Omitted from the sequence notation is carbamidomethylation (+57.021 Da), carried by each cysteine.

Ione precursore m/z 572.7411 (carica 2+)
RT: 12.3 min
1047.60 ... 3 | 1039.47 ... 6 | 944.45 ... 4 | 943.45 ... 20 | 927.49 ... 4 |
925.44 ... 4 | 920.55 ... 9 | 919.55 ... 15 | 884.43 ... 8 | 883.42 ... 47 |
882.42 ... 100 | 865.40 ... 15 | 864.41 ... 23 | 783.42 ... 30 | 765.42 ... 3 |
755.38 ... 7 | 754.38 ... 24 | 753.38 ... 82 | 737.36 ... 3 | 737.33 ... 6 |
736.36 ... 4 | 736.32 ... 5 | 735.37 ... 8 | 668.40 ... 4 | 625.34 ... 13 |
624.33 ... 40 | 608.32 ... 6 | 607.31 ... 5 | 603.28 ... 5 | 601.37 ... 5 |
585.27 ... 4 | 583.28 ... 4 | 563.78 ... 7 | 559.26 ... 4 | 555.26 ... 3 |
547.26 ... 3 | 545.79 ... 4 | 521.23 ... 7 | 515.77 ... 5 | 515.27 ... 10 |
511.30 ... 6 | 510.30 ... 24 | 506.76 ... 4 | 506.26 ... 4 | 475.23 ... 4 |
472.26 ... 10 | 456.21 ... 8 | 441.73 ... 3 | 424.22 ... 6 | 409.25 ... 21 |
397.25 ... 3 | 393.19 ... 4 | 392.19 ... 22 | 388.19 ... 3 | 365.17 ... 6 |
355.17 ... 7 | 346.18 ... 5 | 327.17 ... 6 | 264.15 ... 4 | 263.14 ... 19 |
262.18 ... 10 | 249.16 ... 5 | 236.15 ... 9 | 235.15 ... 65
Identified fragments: 262.18 = y2 +DK; 409.25 = y3 +F; 510.30 = y4 +T; 624.33 = y5 +N; 753.38 = y6 +E; 882.42 = y7 +E; 441.73 = y7++; 515.27 = y8++ +F; 263.14 = b2 +DF; 392.19 = b3 +E; 521.23 = b4 +E; 735.37 = y6-H2O; 864.41 = y7-H2O; 235.15 = a2; 563.78 = prec-H2O++; 393.19 = b3 isotope; 511.30 = y4 isotope; 625.34 = y5 isotope; 754.38 = y6 isotope
Putative IDs:
* DFEENTFDK: very high, 99%
Formula: C50H69N11O20
Intensity explained: 59%
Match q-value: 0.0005
Species: Saccharomyces cerevisiae
Observed mass: 1143.468 Da
Residues whose order the peaks leave open: D8-K9

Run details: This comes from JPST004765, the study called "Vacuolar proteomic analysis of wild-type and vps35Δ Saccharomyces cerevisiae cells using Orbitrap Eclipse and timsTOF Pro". Biological source: Saccharomyces cerevisiae. Sample conditions: strain: BY4741; material: isolated vacuoles; genotype: vps35 deletion; time: stationary phase. Proteolysis: trypsin. Fragment m/z values are accurate only to about 0.5.